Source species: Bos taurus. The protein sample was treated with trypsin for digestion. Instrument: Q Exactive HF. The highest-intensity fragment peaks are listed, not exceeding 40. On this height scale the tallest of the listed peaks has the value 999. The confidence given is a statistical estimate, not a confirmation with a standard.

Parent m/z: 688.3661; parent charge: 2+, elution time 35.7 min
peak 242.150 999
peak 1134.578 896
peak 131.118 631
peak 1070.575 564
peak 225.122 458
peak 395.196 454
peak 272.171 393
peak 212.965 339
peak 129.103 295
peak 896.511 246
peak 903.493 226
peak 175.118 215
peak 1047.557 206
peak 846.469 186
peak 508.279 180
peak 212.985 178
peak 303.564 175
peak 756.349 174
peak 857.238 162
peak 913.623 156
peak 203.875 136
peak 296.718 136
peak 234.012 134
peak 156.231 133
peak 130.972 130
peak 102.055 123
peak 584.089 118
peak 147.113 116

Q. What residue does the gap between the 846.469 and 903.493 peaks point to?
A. Delta = 57.024; match: glycine (G) (residue mass 57.021).

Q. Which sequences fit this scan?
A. IQSSGGPLQITM[+15.9949]K (secure)

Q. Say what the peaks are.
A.
  147.113 y1
  395.196 y3
  508.279 y4
  846.469 y7
  903.493 y8
  1047.557 y10
  1134.578 y11
  242.150 b2
  129.103 y1-H2O
  1070.575 y11-CH4SO
  225.122 b2-NH3

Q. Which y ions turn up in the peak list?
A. y1, y3, y4, y7, y8, y10 and y11.